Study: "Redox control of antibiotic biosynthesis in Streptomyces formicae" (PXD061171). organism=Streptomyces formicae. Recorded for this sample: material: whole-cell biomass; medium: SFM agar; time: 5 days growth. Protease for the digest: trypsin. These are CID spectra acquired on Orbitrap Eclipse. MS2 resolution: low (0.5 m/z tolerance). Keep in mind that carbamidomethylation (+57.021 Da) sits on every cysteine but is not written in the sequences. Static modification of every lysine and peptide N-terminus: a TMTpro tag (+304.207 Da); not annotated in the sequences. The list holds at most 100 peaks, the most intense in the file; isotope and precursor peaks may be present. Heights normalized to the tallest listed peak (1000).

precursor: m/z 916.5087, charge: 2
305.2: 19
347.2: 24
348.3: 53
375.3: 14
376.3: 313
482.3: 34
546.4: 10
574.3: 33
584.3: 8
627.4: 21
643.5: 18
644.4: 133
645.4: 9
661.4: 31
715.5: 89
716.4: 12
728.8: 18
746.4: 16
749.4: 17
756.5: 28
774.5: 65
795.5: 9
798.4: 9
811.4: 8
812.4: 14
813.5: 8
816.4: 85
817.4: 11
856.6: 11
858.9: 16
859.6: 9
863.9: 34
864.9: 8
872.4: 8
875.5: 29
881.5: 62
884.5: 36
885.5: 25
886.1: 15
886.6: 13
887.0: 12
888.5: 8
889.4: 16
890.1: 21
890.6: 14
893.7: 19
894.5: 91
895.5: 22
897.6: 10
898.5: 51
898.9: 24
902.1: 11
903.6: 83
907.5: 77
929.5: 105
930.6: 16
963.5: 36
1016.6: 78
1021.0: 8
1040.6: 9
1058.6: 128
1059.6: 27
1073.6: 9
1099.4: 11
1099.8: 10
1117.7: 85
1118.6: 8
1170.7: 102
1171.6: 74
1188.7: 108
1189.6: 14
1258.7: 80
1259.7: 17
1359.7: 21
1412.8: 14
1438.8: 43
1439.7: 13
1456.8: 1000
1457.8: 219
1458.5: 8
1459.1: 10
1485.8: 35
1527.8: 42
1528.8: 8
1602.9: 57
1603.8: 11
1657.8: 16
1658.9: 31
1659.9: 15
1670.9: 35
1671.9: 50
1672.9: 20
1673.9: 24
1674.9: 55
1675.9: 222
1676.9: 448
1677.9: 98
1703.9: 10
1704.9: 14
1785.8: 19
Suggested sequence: APTSIELTAPAEATR (99%)
Modified residues: only the fixed ones; Calculated mass: 1831.0012 Da; Precursor error: +0.9 ppm; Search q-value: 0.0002; From protein: Ig-like domain repeat protein (KY5_5117, A0A291QFC0); Taxon: Streptomyces formicae; Order not fixed by the main ion series: P10-E12, A13-R15
Peak assignments:
347.2 y3+
644.4 y6+
715.5 y7+
816.4 y8+
929.5 y9+
1058.6 y10+
1258.7 y12+
1359.7 y13+
1456.8 y14+
376.3 b1+
574.3 b3+
661.4 b4+
774.5 b5+
903.6 b6+
1016.6 b7+
1117.7 b8+
1188.7 b9+
1485.8 b12+
627.4 y6-NH3+
1438.8 y14-H2O+
756.5 b5-H2O+
1170.7 b9-H2O+
348.3 a1+
875.5 a6+
907.5 precursor-H2O++
645.4 y6+ isotope
716.4 y7+ isotope
817.4 y8+ isotope
930.6 y9+ isotope
1059.6 y10+ isotope
1118.6 b8+ isotope
1189.6 b9+ isotope
1259.7 y12+ isotope
1439.7 y14-H2O+ isotope
1457.8 y14+ isotope